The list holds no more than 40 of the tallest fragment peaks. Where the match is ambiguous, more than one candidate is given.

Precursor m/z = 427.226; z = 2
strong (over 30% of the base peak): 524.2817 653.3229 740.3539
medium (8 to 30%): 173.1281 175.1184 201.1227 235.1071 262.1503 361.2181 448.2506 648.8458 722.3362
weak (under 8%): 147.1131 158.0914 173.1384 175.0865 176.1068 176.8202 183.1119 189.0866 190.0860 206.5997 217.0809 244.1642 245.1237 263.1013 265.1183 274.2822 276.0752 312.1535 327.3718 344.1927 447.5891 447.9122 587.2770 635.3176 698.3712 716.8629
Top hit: LSEYVSR (confidence 99%)
Modifications: none
Chemical formula: C37H60N10O13
Theoretical neutral mass: 852.4341 Da
Intensity explained: 74%
Bonds covered: 6 of 6
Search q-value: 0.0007
Neutral mass: 852.437 Da
Termini: one end was not made by the enzyme
Fragment matches: y1 175.1184 | y2 262.1503 | y3 361.2181 | y4 524.2817 | y5 653.3229 | y6 740.3539 | b2 201.1227 | y1-17 158.0914 | y2-17 245.1237 | y3-17 344.1927 | y5-18 635.3176 | b2-18 183.1119 | b3-18 312.1535 | a2 173.1281 | int(SE-28) 189.0866 | int(SE) 217.0809

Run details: organism=Homo sapiens. Proteins were digested with trypsin. Recorded on Q Exactive. Charge deconvolution was applied to those fragments whose charge was readable.